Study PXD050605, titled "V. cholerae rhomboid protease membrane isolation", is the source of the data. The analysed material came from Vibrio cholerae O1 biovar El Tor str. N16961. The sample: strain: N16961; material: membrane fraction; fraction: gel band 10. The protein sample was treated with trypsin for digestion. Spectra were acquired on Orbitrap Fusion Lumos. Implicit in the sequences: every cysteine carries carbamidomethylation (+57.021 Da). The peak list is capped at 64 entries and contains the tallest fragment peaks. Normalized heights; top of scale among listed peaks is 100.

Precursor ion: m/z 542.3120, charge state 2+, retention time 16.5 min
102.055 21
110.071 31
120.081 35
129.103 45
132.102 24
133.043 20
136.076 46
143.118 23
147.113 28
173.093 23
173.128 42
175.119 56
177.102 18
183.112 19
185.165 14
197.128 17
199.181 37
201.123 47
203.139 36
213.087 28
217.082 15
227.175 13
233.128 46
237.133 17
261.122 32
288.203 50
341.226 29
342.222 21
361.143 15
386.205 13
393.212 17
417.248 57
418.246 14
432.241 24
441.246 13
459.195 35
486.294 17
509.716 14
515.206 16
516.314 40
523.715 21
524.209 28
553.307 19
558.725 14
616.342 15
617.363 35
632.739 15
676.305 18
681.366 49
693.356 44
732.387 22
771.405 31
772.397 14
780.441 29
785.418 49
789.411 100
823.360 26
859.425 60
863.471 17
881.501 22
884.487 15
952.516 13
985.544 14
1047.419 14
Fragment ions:
y1	132.10
y2	203.14
b6	553.31
b7	681.37
b8	780.44
b9	881.50
b9++	441.25
b10	952.52
b5-NH3++	233.13
b9-H2O	863.47
b9-H2O++	432.24
Assignment: KGPQAAQVTAL, probability 99%
Modifications: none; Chemical formula: C47H82N14O15; Monoisotopic mass: 1082.6084 Da; Bonds covered: 5 of 10; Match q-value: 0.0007; Protein: Cold shock-like protein CspA (cspA, Q9KN00); Position in protein: 60-70; Species: Vibrio cholerae; Precursor neutral mass: 1082.609 Da
Probable second peptide in the scan: VHAHDENNECGIGDTVEIR, 4+, precursor 542.00. Ions: y1 175.12, b2 237.13, y2 288.20, y3 417.25, y4 516.31, y5 617.36, y6 732.39, y7 789.41